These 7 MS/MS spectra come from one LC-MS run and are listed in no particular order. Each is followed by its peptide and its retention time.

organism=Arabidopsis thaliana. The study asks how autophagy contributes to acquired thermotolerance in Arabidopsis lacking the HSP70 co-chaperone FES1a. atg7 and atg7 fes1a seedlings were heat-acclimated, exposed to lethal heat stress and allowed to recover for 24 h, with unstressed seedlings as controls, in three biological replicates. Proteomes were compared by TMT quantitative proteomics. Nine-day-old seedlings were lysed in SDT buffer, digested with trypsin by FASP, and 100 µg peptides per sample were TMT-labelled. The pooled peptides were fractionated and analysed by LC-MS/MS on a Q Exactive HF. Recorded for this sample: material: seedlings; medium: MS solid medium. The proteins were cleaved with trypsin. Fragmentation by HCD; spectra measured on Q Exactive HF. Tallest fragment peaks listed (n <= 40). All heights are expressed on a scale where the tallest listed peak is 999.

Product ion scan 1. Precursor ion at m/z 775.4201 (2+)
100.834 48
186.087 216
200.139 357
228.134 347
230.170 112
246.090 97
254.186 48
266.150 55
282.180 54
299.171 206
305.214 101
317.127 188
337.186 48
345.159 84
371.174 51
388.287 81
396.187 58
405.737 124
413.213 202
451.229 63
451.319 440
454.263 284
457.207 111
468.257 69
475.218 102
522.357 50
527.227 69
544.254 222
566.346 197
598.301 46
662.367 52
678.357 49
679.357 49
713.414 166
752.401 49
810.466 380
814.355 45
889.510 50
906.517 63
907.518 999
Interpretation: NIANMVPPFDK[TMTpro]
P(correct): 99%
Annotation: 451.32 is y1, 566.35 is y2, 713.41 is y3, 810.47 is y4, 907.52 is y5, 454.26 is y5^2+, 228.13 is b2, 299.17 is b3, 413.21 is b4, 544.25 is b5, 889.51 is y5-H2O, 396.19 is b4-NH3, 527.23 is b5-NH3, 200.14 is a2, 186.09 is int. AN, 246.09 is int. NM, 317.13 is int. ANM, 345.16 is int. NMV, 457.21 is int. PPFD, 305.21 is cleaved tag
tR = 71.3 min

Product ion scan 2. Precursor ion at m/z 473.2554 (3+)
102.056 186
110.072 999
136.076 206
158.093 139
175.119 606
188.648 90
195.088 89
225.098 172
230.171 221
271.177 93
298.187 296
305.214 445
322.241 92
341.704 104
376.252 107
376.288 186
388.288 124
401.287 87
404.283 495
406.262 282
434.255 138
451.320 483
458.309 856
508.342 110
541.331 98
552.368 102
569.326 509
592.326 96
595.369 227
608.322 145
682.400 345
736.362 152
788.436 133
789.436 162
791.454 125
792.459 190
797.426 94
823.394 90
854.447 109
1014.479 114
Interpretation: [TMTpro]-VC[Carbamidomethyl]GN[Deamidated]SHGLIR
P(correct): 99%
Annotation: 175.12 is y1, 401.29 is y3, 458.31 is y4, 595.37 is y5, 298.19 is y5^2+, 682.40 is y6, 341.70 is y6^2+, 797.43 is y7, 854.45 is y8, 1014.48 is y9, 404.28 is b1, 736.36 is b4, 823.39 is b5, 158.09 is y1-NH3, 271.18 is y2-NH3, 376.29 is a1, 195.09 is int. HG, 225.10 is int. SH, 110.07 is imm H, 305.21 is cleaved tag
tR = 34.4 min

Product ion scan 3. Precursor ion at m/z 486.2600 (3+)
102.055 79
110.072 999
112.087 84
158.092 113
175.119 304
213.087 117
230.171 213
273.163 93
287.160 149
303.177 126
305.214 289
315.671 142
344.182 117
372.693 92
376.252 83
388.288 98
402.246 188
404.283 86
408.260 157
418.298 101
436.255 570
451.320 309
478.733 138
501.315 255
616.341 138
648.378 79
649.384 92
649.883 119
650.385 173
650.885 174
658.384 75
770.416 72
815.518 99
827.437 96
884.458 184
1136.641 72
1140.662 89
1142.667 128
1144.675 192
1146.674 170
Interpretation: [TMTpro]-MHGGGPDVVAGR
P(correct): 99%
Annotation: 175.12 is y1, 303.18 is y3, 402.25 is y4, 501.32 is y5, 616.34 is y6, 770.42 is y8, 827.44 is y9, 884.46 is y10, 436.26 is b1, 287.16 is b2^2+, 315.67 is b3^2+, 344.18 is b4^2+, 372.69 is b5^2+, 478.73 is b7^2+, 158.09 is y1-NH3, 408.26 is a1, 213.09 is int. PD, 110.07 is imm H, 112.09 is imm R-NH3, 305.21 is cleaved tag
tR = 24.4 min

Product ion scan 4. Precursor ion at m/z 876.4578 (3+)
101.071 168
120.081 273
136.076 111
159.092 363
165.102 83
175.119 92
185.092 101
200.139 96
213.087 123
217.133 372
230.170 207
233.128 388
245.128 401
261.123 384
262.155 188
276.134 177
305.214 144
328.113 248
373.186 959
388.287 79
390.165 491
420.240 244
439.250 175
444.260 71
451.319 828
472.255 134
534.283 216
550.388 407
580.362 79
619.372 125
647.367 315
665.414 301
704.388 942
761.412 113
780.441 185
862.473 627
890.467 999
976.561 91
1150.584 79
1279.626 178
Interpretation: [TMTpro]-N[Deamidated]NLGWPYEPFQVPDDVK[TMTpro]
P(correct): 95%
Annotation: 451.32 is y1, 550.39 is y2, 665.41 is y3, 780.44 is y4, 439.25 is y5^2+, 976.56 is y6, 420.24 is b1, 534.28 is b2, 647.37 is b3, 704.39 is b4, 890.47 is b5, 1150.58 is b7, 1279.63 is b8, 619.37 is a3, 862.47 is a5, 185.09 is int. PD-CO, 213.09 is int. PD, 217.13 is int. PF-CO, 233.13 is int. PY-CO, 245.13 is int. PF, 261.12 is int. PY, 276.13 is int. FQ, 328.11 is int. PDD, 373.19 is int. PFQ, 390.17 is int. PYE, 472.26 is int. PFQV, 101.07 is imm Q, 120.08 is imm F, 136.08 is imm Y, 159.09 is imm W, 305.21 is cleaved tag
tR = 77.8 min

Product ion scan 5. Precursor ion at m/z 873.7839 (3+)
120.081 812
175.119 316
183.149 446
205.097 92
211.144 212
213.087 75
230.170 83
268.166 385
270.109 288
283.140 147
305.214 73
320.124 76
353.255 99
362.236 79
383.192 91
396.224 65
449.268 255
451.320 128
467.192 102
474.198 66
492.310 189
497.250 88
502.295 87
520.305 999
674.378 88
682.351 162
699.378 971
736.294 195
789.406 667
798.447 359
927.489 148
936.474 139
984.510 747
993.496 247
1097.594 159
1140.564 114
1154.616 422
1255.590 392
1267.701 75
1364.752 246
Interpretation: [TMTpro]-GSAPGDFGFDPLGLGEVPANLER
P(correct): 99%
Annotation: 175.12 is y1, 699.38 is y6, 798.45 is y7, 927.49 is y8, 984.51 is y9, 1097.59 is y10, 1154.62 is y11, 1267.70 is y12, 1364.75 is y13, 362.24 is b1, 449.27 is b2, 520.31 is b3, 674.38 is b5, 789.41 is b6, 936.47 is b7, 993.50 is b8, 1140.56 is b9, 1255.59 is b10, 682.35 is y6-NH3, 502.30 is b3-H2O, 492.31 is a3, 183.15 is int. PL-CO, 205.10 is int. FG, 211.14 is int. PL, 213.09 is int. DP, 268.17 is int. PLG, 270.11 is int. PGD, 283.14 is int. PAN, 320.12 is int. GDF, 383.19 is int. DPLG, 396.22 is int. PANL, 467.19 is int. DFGF, 474.20 is int. PGDFG, 120.08 is imm F, 305.21 is cleaved tag
tR = 78.6 min

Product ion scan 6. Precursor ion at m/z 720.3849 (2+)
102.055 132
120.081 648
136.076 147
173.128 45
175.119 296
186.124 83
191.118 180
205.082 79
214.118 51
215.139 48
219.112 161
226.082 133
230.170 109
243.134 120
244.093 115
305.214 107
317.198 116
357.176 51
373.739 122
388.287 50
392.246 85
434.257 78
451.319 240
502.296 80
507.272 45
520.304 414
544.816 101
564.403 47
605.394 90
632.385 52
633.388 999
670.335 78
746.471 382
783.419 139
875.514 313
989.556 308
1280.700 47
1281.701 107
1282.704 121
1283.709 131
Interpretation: [TMTpro]-SQLLENVFAD
P(correct): 99%
Annotation: 205.08 is y2, 392.25 is b1, 520.30 is b2, 633.39 is b3, 746.47 is b4, 875.51 is b5, 989.56 is b6, 502.30 is b2-H2O, 605.39 is a3, 186.12 is int. NV-CO, 191.12 is int. FA-CO, 214.12 is int. NV, 215.14 is int. LE-CO, 219.11 is int. FA, 226.08 is int. EN-H2O, 243.13 is int. LE, 244.09 is int. EN, 357.18 is int. LEN, 102.06 is imm E, 120.08 is imm F, 305.21 is cleaved tag
tR = 78.2 min

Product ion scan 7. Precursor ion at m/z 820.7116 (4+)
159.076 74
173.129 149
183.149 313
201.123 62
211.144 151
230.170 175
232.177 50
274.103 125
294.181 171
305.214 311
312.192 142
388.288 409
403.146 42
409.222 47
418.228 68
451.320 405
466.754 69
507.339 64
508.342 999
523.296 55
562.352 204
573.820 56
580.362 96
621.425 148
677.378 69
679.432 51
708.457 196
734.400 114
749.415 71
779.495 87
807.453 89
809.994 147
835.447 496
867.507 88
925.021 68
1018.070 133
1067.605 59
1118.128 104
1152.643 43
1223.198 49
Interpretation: TGDEK[TMTpro]PITVSVDDGIRPTTTLASLGK[TMTpro]
P(correct): 99%
Annotation: 451.32 is y1, 508.34 is y2, 621.43 is y3, 708.46 is y4, 779.50 is y5, 809.99 is y13^2+, 867.51 is y14^2+, 925.02 is y15^2+, 1018.07 is y17^2+, 1067.61 is y18^2+, 1118.13 is y19^2+, 1223.20 is y21^2+, 159.08 is b2, 274.10 is b3, 403.15 is b4, 835.45 is b5, 418.23 is b5^2+, 466.75 is b6^2+, 523.30 is b7^2+, 573.82 is b8^2+, 409.22 is b5-H2O^2+, 807.45 is a5, 173.13 is int. TV-CO, 183.15 is int. PI-CO, 201.12 is int. TV, 211.14 is int. PI, 294.18 is int. PIT-H2O, 312.19 is int. PIT, 562.35 is int. EK[TMTpro], 677.38 is int. DEK[TMTpro], 734.40 is int. GDEK[TMTpro], 305.21 is cleaved tag
tR = 69.2 min